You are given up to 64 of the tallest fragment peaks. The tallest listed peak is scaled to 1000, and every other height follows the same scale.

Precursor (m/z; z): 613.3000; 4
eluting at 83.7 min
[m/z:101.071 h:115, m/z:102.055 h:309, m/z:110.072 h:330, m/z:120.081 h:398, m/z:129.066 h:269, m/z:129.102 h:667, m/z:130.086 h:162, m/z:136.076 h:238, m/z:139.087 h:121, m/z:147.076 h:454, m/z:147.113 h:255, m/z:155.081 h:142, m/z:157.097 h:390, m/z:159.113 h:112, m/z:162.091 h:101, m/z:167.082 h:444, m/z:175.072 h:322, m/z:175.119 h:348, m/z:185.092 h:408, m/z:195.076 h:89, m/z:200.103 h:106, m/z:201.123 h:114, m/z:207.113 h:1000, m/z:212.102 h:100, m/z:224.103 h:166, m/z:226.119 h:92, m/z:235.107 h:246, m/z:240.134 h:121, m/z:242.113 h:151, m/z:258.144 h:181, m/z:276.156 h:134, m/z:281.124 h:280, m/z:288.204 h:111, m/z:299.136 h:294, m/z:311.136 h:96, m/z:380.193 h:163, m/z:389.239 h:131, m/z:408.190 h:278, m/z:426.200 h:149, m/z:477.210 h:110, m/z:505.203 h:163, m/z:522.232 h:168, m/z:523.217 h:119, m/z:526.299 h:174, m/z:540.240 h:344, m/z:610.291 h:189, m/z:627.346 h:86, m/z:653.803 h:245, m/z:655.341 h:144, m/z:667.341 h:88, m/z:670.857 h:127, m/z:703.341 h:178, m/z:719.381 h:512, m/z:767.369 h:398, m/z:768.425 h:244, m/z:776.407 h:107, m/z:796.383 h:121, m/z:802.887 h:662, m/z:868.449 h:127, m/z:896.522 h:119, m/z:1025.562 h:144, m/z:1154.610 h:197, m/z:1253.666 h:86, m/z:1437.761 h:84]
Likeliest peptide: SSPSGPSNPSNPSVEEKLEHLEK with an M+1 precursor (60%) or SSPSGPSN(+0.98)PSNPSVEEKLEHLEK (30%)
Neutral mass: 2449.171 Da (M+1 peak)
What each peak is (top candidate): 129.102 y_1-H2O; 719.381 y_12^2; 147.076 a_2; 540.240 internal PSGPSN; 110.072 imm. H; 175.072 b_2; 102.055 imm. E; 299.136 internal PSN; 281.124 internal PSN-H2O; 147.113 y_1; 768.425 y_6; 1154.610 y_9; 258.144 y_2-H2O; 526.299 y_4; 224.103 internal PSG-H2O; 380.193 internal LEH; 130.086 y_1-NH3; 242.113 internal PSG; 426.200 internal PSGPS; 655.341 y_5; 1025.562 y_8; 276.156 y_2; 389.239 y_3; 670.857 y_11^2; 868.449 y_15^2; 896.522 y_7; 776.407 y_13^2; 627.346 y_10^2; 1253.666 y_10; 1437.761 y_12

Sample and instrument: Sample from Homo sapiens. Experimental condition: material: peripheral blood mononuclear cells; treatment: inflammatory stimulation; extract: cytoplasmic protein fraction; method: Q Exactive, shotgun LC-MS/MS. enzyme=trypsin. Precursors were fragmented using HCD.